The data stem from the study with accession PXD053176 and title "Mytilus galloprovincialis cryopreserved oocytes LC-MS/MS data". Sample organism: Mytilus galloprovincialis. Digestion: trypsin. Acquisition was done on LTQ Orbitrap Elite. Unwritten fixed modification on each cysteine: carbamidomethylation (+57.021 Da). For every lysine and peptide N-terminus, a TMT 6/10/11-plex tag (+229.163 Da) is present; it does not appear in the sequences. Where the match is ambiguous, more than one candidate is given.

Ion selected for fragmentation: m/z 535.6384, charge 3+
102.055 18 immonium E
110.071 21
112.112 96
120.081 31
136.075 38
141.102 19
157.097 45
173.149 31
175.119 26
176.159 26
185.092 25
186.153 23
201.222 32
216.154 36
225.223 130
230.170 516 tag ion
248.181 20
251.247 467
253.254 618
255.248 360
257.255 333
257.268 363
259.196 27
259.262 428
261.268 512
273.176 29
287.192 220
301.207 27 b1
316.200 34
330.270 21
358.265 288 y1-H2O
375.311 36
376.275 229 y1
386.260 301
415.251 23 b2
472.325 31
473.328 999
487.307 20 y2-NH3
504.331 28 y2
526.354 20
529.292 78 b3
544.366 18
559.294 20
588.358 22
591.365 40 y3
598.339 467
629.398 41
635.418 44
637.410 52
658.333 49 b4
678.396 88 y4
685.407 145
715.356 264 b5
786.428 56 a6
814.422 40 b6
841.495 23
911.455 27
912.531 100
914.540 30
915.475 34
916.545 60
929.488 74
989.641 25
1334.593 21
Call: ANNEGVISSQK (fairly confident, 90%)
Molecular formula: C62[13C]8H119N17[15N]2O23
Theoretical neutral mass: 1603.8935 Da
Bonds covered: 10 of 10
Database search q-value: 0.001
Stretches of unproven order: none